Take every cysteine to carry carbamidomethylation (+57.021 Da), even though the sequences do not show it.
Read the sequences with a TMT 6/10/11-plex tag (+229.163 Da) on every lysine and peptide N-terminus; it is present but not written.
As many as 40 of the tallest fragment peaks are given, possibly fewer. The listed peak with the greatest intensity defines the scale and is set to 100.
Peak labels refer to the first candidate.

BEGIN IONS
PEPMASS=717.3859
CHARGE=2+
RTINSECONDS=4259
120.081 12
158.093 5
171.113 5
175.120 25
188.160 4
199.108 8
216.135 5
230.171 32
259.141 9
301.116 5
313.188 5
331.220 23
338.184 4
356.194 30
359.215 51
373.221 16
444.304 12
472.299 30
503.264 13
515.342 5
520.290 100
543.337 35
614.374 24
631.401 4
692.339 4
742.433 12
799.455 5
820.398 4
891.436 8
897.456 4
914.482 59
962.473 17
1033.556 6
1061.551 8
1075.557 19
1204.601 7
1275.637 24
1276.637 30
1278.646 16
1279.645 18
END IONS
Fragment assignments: 175.120 y1, 373.221 y3, 520.290 y4, 692.339 y6, 820.398 y7, 891.436 y8, 962.473 y9, 1075.557 y10, 359.215 b1, 472.299 b2, 543.337 b3, 614.374 b4, 742.433 b5, 799.455 b6, 914.482 b7, 1061.551 b8, 158.093 y1-17, 259.141 y2-17, 356.194 y3-17, 503.264 y4-17, 897.456 b7-17, 331.220 a1, 444.304 a2, 515.342 a3, 1033.556 a8, 171.113 int. PT-28, 199.108 int. PT, 301.116 int. QGD, 120.081 imm(F), 230.171 tag ion
Proposed peptides: {"EIAAQGDFPTR": "99%"}
Molecular formula: C60[13C]4H101N16[15N]O20; Monoisotopic mass: 1432.7513 Da; Precursor mass error: +4.1 ppm; Matched intensity: 83%; Backbone bonds with an ion: 9 of 10; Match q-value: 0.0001; Protein match: Penicillin-binding protein 1A (Dhaf_0235, B8G0N4); Precursor neutral mass: 1432.757 Da

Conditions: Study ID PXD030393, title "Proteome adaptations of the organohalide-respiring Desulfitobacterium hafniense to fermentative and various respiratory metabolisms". Taxonomy: Desulfitobacterium hafniense DCB-2. Protease used: trypsin. Measured on Orbitrap Fusion Lumos (HCD).